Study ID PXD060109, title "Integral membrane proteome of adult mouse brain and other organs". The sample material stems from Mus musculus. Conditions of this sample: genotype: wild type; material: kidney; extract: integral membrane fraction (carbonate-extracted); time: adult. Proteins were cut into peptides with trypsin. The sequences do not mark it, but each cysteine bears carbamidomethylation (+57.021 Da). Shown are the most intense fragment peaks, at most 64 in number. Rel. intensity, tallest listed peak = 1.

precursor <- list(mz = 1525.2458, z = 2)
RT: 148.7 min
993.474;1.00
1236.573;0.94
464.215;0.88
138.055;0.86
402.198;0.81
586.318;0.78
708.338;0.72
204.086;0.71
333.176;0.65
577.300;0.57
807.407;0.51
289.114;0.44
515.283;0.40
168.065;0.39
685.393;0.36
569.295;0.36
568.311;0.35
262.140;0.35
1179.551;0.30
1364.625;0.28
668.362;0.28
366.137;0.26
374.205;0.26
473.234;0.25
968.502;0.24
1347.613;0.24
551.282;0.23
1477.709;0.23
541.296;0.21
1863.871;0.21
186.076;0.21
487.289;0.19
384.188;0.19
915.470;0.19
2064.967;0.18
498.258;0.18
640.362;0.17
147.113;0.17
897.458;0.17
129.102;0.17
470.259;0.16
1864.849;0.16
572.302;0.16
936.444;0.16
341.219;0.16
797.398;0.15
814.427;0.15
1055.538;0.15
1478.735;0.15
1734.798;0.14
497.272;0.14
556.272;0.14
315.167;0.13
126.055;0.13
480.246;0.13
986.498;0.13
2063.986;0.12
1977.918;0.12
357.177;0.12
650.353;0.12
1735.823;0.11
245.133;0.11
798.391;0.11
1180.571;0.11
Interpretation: SSNLLAVETASLEEQLQGWGEVMLMADK
Reliability: near certain
Modified residues: none | Molecular formula: C131H213N33O46S2 | Monoisotopic mass: 3048.4784 Da | Mass error: -0.4 ppm | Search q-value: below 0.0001 | From protein: ADP-ribosylation factor-like protein 6-interacting protein 1 (Arl6ip1, Q9JKW0) | Protein's organism: Mus musculus | Neutral mass: 3048.477 Da
Fragment ions:
129.10 → y1-H2O
147.11 → y1
245.13 → internal-ML
262.14 → y2
289.11 → b3
315.17 → y3-H2O
333.18 → y3
341.22 → internal-NLL
374.21 → a4
384.19 → b4-H2O
402.20 → b4
464.22 → y4
487.29 → a5
497.27 → b5-H2O
498.26 → b5-NH3
515.28 → b5
568.31 → b6-H2O
569.30 → b6-NH3
577.30 → y5
586.32 → b6
668.36 → b7-NH3
685.39 → b7
708.34 → y6
797.40 → b8-NH3
807.41 → y7
814.43 → b8
897.46 → b9-H2O
915.47 → b9
936.44 → y8
968.50 → b10-H2O
986.50 → b10
993.47 → y9
1055.54 → b11-H2O
1179.55 → y10
1236.57 → y11
1347.61 → y12-NH3
1364.63 → y12
1477.71 → y13
1734.80 → y15
1863.87 → y16
2063.99 → y18